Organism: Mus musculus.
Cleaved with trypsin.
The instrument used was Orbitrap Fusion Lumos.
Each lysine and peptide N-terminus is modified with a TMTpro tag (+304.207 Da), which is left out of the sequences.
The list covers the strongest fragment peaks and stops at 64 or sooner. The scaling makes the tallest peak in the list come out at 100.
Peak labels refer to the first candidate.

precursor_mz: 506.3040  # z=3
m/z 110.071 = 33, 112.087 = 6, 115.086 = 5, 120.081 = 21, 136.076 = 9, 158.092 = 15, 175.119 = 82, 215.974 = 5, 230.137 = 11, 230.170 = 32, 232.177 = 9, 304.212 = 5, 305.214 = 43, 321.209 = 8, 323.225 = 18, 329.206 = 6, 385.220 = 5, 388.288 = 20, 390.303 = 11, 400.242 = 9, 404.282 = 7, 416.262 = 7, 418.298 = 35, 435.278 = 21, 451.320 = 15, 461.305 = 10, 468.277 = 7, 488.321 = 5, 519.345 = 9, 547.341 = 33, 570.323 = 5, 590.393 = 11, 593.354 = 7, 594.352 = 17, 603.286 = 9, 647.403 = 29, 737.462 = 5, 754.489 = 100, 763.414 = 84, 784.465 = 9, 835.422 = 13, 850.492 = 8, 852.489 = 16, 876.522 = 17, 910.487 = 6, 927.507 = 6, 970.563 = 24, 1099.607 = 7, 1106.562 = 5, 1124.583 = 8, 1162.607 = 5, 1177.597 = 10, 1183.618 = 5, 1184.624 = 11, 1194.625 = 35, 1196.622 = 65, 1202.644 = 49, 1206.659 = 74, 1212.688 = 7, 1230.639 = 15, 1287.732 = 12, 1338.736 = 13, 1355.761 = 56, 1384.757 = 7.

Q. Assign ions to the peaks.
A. y1 = 175.12, y2^2 = 304.21, y3 = 754.49, y5 = 970.56, y6 = 1099.61, b1 = 418.30, b2 = 547.34, b4 = 763.41, b5 = 910.49, y1-NH3 = 158.09, y2-NH3 = 590.39, y3-NH3 = 737.46, y4-NH3 = 852.49, a1 = 390.30, a2 = 519.35, imm(R-NH3) = 112.09, imm(F) = 120.08, intact tag = 305.21

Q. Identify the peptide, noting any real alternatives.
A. LETDFKR - 98%

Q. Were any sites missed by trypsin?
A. 1 missed: after K6.

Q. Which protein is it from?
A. Vesicle transport through interaction with t-SNAREs homolog 1A (Vti1a, O89116), residues 84 to 90.